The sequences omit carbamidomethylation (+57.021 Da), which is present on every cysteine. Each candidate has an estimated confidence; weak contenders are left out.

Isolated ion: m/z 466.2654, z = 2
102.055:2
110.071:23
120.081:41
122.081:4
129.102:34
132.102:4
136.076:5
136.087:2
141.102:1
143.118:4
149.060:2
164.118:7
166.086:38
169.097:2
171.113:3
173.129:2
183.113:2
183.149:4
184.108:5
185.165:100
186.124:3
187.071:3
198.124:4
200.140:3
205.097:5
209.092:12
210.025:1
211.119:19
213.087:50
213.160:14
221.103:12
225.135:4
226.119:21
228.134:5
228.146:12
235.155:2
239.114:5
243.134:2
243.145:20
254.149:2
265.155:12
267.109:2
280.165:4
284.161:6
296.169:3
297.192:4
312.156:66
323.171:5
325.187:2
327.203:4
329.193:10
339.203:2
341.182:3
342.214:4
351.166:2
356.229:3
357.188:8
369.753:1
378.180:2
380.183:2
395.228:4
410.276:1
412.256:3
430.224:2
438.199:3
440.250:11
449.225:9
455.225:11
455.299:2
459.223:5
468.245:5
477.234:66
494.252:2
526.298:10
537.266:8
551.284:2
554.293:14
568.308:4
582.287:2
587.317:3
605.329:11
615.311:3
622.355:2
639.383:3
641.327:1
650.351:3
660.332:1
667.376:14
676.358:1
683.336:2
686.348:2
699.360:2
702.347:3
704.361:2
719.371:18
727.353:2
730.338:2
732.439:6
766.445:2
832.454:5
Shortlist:
1) VINKPDVF | very high
Modified residues: none
Chemical formula: C44H70N10O12
Calculated mass: 930.5175 Da
Precursor error: -1.3 ppm
Explained intensity: 51%
Bonds covered: 7 of 7
Protein: Nascent polypeptide-associated complex subunit alpha (icd-2, Q86S66)
Residues: 91-98
Precursor neutral mass: 930.516 Da
Peak identities:
- 185.165: a2
- 312.156: internal PDV
- 477.234: y4
- 120.081: F immonium
- 166.086: y1
- 719.371: y6
- 213.160: b2
- 667.376: b6
- 265.155: y2
- 440.250: internal KPDV
- 455.225: internal NKPD
- 605.329: y5
- 459.223: y4-H2O
- 832.454: y7
- 327.203: b3
- 702.347: y6-NH3
- 356.229: internal INK
- 341.182: internal KPD
- 639.383: a6
- 650.351: b6-NH3
- 587.317: y5-H2O
- 766.445: b7
- 455.299: b4
- 380.183: y3
- 325.187: b6-H2O++

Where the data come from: Origin (species): Caenorhabditis elegans. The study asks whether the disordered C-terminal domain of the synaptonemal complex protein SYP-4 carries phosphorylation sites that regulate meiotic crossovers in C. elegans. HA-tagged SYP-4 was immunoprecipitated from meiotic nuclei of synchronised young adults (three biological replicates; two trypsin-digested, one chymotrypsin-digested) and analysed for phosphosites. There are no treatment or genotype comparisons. Conditions of this sample: strain: syp-4::ha(ie29); gfp::cosa-1(meIs8); genotype: HA-tagged SYP-4, GFP-tagged COSA-1; material: meiotic nuclei from germline; time: young adult (48 hours after L1); medium: peptone-enriched nematode growth medium with E. coli OP50; treatment: bait: anti-HA antibody (SYP-4::HA); extract: anti-HA immunoprecipitation, in-gel digestion. The digesting enzyme was chymotrypsin.